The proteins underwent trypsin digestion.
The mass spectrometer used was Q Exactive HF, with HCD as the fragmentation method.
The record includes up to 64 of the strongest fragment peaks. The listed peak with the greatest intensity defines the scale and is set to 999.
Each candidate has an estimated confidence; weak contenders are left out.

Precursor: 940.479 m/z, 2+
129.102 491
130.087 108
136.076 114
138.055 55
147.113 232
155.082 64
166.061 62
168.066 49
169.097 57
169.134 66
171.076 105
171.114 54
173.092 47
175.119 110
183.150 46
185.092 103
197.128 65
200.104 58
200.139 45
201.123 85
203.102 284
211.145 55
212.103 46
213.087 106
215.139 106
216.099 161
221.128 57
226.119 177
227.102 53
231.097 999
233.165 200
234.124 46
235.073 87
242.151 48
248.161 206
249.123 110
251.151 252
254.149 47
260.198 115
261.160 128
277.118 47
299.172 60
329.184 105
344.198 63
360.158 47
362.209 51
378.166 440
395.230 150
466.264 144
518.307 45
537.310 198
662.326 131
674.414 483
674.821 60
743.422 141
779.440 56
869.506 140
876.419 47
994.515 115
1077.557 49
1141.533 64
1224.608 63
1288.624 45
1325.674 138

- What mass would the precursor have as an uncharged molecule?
  The calculation (m/z − 1.00728) × 2 returns 1878.943 Da.

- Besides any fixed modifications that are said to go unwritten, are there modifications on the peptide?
  Yes, specifically oxidation on M7.

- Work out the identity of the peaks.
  {"147.113": "y1 +K", "248.161": "y2 +T", "395.230": "y3 +F", "466.264": "y4 +A", "537.310": "y5 +A", "779.440": "y7 +EL", "994.515": "y9 +NT", "1141.533": "y10 +M[Oxidation]", "1288.624": "y11 +F", "231.097": "b2 +TE", "378.166": "b3 +F", "129.102": "y1-H2O", "130.087": "y1-NH3", "1077.557": "y10-CH4SO", "1325.674": "y12-CH4SO", "213.087": "b2-H2O", "360.158": "b3-H2O", "203.102": "a2", "344.198": "int. FLT-H2O", "362.209": "int. FLT"}

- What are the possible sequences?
  TEFLTFM[Oxidation]NTELAAFTK - 99%

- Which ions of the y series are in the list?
  y1, y2, y3, y4, y5, y7, y9, y10 and y11.

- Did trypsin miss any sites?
  No missed sites.